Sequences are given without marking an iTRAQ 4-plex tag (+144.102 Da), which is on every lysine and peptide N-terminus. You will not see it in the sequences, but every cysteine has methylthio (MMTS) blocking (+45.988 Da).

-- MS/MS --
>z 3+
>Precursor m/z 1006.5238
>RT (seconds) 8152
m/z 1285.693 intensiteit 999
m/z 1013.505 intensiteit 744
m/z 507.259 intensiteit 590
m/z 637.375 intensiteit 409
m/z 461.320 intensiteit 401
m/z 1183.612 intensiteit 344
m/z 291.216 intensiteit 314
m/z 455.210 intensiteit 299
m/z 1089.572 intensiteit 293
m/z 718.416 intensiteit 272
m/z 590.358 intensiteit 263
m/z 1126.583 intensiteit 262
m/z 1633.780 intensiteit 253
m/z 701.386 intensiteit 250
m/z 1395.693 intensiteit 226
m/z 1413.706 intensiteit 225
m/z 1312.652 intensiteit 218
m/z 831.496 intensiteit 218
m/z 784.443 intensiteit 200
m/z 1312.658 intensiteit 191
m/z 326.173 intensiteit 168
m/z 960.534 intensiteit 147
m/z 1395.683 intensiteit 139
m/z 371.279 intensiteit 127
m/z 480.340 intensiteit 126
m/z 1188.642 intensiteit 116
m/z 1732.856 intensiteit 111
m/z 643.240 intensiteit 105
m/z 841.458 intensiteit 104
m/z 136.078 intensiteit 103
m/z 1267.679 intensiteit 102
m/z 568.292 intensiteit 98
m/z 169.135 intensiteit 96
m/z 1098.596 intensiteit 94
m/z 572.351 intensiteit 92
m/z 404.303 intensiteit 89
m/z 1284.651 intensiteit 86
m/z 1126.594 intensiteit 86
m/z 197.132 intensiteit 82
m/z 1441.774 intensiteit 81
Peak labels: y1 = 291.22, y2 = 404.30, y3 = 461.32, y4 = 590.36, y5 = 718.42, y6 = 831.50, y7 = 960.53, y8 = 1089.57, y9 = 1188.64, y10 = 1285.69, y12 = 1441.77, b2 = 371.28, b4 = 637.38, b5 = 784.44, b6 = 841.46, b8 = 1013.51, b8++ = 507.26, b9 = 1126.59, b10 = 1183.61, b11 = 1312.66, b12 = 1413.71, b14 = 1633.78, b15 = 1732.86, y4-H2O = 572.35, y5-NH3 = 701.39, y10-H2O = 1267.68, b12-H2O = 1395.69, a3 = 480.34, a9 = 1098.60, internal PVEE = 455.21, internal PVEEI = 568.29, immonium Y = 136.08
Sequence: IIHEFGGDIGETYGVPVEEIQEGIK - near certain
Chemical formula: C131[13C]6H213N31[15N]2O43 | Calculated monoisotopic mass: 3016.5637 Da | Share of listed intensity explained: 87% | Cleavages seen: 21 of 24 | Precursor neutral mass: 3016.550 Da

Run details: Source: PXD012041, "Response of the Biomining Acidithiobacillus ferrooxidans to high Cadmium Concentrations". The biological material was derived from Acidithiobacillus ferrooxidans ATCC 53993. Sample details: strain: ATCC 53993; material: cells; itraq mix: control (114), adapted to 100 mM CdSO4 (115), 60 min shock in 75 mM CdSO4 (116). Protease: trypsin. Data were collected on TripleTOF 5600.